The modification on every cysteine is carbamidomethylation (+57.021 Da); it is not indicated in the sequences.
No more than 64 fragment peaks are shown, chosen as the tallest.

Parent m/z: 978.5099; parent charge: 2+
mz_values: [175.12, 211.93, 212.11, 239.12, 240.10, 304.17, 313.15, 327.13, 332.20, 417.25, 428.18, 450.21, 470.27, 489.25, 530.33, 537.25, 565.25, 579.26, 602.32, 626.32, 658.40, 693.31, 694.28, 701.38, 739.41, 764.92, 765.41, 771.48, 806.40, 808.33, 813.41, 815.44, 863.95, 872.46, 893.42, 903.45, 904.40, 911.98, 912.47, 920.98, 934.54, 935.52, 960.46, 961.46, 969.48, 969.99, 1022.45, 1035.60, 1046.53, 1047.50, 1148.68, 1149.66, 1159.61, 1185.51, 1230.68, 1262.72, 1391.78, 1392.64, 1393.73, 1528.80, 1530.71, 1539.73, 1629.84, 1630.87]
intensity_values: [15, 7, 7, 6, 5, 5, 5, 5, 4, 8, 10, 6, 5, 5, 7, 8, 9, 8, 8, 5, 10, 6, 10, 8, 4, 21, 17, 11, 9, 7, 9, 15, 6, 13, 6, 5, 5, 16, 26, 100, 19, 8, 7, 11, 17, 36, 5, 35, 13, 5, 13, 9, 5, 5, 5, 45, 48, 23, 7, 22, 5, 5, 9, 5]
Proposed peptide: DPNTHENLTYLQLLER (0.99)
Mods: none
Calculated mass: 1954.9749 Da
Bonds covered: 13 of 15
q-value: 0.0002
Measured neutral mass: 1955.005 Da
Termini: one end was not made by the enzyme
Order not fixed by the main ion series: H5-E6, L11-Q12
Identified fragments: y1 175.12, internal-PN 212.11, internal-TH 239.12, y2 304.17, internal-PNT 313.15, b3 327.13, y3 417.25, b4 428.18, internal-PNTH 450.21, y4 530.33, b6 694.28, y12 2+ 764.92, y6 771.48, b7 808.33, y13 2+ 815.44, y14-NH3 2+ 863.95, y14 2+ 872.46, y15-H2O 2+ 911.98, y15-NH3 2+ 912.47, y15 2+ 920.98, y7 934.54, parent-H2O 2+ 969.48, parent-NH3 2+ 969.99, b9 1022.45, y8 1035.60, y9 1148.68, b10 1185.51, y10 1262.72, y12 1528.80, b13 1539.73, y13 1629.84

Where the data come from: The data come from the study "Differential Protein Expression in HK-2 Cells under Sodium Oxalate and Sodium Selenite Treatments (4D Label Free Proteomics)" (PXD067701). Sample from Homo sapiens. Sample details: strain: HK-2; material: cells; treatment: sodium oxalate. enzyme=trypsin. Mass spectrometer Q Exactive, fragmentation HCD.